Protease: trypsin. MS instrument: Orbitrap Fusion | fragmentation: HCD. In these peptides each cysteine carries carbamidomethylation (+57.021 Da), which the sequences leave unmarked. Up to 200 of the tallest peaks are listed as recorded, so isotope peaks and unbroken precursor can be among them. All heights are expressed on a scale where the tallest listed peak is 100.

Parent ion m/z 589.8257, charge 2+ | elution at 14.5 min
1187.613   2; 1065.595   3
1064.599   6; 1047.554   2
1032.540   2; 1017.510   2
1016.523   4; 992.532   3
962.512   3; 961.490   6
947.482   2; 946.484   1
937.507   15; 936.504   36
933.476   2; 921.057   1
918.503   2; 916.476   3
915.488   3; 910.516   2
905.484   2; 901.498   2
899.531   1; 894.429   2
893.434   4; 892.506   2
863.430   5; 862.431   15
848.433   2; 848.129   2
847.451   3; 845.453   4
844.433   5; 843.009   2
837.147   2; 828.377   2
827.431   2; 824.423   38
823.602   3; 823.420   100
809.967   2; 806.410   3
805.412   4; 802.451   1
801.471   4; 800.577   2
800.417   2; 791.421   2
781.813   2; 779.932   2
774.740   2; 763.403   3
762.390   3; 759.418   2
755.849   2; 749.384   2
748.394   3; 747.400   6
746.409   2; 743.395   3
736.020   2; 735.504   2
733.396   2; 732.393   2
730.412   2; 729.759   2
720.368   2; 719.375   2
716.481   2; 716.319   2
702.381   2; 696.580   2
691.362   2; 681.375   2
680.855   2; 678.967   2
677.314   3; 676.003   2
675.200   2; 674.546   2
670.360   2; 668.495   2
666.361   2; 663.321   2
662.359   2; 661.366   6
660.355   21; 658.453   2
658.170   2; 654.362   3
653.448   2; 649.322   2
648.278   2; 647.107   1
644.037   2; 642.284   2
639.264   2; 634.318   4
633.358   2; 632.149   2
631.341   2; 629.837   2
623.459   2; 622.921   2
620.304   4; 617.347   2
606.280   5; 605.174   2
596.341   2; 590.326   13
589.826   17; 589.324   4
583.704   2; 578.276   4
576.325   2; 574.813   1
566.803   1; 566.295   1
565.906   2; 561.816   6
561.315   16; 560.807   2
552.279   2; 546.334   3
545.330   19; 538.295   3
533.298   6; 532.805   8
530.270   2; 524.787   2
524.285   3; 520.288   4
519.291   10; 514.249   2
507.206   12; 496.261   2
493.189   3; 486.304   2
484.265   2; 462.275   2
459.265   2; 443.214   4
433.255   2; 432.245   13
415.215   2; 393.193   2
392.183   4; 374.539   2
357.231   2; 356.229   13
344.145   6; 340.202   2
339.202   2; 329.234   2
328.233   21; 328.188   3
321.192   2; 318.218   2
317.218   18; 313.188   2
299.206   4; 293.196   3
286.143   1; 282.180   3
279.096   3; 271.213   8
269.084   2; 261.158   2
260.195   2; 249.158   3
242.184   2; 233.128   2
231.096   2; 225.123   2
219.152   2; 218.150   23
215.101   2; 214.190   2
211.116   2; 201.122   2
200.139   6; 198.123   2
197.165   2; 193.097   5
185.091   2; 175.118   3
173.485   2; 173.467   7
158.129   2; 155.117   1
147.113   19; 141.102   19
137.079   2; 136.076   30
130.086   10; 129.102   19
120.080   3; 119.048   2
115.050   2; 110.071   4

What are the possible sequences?
  K[+114.0429]LYDIDVAK 99%

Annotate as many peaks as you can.
y1-18 129.102, y1-17 130.086, Y immonium 136.076, Y immonium M+1 137.079, y1 147.113, y2-18 200.139, y2-17 201.122, internal DV 215.101, y2 218.150, y2 M+1 219.152, internal YD 279.096, y3-18 299.206, y3 317.218, y3 M+1 318.218, internal IDV 328.188, a2 328.233, a2 M+1 329.234, b2-17 339.202, internal DID 344.145, b2 356.229, b2 M+1 357.231, internal LYD 392.183, y4-17 415.215, y4 432.245, internal DIDV 443.214, internal YDID 507.206, b3 519.291, y5 545.330, y5 M+1 546.334, precursor^2+ 589.826, precursor^2+ M+1 590.326, b4 634.318, y6 660.355, b5 747.400, y7-18 805.412, y7-18 M+1 806.410, y7 823.420, y7 M+1 824.423, b6 862.431, b6 M+1 863.430, y8 936.504, y8 M+1 937.507, b7 961.490, b8 1032.540

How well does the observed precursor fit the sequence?
Calculated m/z 589.8244 implies an error of +2.2 ppm.

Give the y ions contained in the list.
y1, y2, y3, y4, y5, y6, y7 and y8.

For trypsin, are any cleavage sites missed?
None were missed.

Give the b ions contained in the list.
b2, b3, b4, b5, b6, b7 and b8.